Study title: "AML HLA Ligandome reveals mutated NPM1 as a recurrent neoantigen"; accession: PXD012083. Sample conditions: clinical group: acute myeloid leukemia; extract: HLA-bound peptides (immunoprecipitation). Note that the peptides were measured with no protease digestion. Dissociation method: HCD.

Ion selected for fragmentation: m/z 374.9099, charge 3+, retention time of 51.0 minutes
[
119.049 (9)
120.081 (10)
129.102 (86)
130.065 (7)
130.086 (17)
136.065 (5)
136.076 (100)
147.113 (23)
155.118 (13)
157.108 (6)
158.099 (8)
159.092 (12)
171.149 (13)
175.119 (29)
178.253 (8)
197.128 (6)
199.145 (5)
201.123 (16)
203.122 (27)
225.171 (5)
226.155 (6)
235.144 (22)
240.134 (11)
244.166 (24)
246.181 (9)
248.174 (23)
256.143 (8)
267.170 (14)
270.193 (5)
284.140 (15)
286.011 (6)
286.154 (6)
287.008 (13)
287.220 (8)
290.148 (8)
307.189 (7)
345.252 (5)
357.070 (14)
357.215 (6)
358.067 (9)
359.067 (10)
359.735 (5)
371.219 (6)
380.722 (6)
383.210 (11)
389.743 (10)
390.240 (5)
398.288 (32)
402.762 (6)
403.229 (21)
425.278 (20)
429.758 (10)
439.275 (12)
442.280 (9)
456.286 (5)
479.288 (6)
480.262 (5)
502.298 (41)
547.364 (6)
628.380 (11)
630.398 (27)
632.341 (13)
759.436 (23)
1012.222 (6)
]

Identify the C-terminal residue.
Lysine (K)

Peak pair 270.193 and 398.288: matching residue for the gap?
The match is lysine (K): gap 128.095, residue mass 128.095.

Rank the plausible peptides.
RIKPPWVVK (confidence 99%)

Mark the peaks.
ion	m/z
y1-H2O	129.10
b3	398.29
b4++	248.17
y1	147.11
y1-NH3	130.09
imm(W)	159.09
b7++	439.28
y5	628.38
b6++	389.74
y2	246.18
b2	270.19
y3	345.25

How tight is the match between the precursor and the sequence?
Compared with the calculated m/z (374.9097), the error amounts to +0.5 ppm.